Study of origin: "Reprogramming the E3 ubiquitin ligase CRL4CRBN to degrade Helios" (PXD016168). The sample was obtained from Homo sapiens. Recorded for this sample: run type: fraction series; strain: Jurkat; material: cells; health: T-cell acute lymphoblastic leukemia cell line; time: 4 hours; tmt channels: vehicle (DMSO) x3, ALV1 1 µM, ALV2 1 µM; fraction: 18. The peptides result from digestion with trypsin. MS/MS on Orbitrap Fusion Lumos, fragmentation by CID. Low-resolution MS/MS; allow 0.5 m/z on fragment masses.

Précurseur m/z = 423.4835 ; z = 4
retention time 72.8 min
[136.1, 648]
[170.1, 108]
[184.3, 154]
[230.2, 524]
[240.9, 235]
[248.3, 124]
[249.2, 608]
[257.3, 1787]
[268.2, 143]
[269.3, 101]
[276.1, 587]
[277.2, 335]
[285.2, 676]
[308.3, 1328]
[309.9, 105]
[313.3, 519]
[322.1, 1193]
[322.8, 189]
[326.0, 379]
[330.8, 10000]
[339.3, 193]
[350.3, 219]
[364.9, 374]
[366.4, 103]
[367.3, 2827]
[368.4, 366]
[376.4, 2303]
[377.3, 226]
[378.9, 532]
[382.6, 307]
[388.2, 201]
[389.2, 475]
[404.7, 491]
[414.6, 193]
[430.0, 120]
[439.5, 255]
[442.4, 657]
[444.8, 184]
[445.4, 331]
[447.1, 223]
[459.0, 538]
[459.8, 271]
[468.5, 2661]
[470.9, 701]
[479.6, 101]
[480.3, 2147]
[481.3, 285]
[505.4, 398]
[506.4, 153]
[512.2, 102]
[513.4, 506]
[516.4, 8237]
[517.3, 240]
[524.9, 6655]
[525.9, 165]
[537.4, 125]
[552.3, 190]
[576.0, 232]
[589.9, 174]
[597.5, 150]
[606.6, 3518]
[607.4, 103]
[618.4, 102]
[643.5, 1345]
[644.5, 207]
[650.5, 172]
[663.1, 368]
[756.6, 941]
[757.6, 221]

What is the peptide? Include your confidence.
[TMT6plex]-HLYIC[Carbamidomethyl]DFHK[TMT6plex] (prob. 0.99)

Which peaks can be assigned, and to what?
Y immonium (136.1); y2^2 (257.3); y3^2 (330.8); b1 (367.3); b1 13C (368.4); y1 (376.4); y1 13C (377.3); b4^2 (378.9); y4^2 (388.2); b5^2 (459.0); y5^2 (468.5); b2 (480.3); b2 13C (481.3); y2 (513.4); b6^2 (516.4); y6^2 (524.9); y7^2 (606.6); b3 (643.5); b3 13C (644.5); y8^2 (663.1); b4 (756.6); b4 13C (757.6)

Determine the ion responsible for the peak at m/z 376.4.
Identity of m/z 376.4: y1 - the last residue (K), charge 1+.

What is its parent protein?
Histone deacetylase complex subunit SAP30L (SAP30L, Q9HAJ7), residues 70 to 78.

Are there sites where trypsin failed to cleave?
There are none.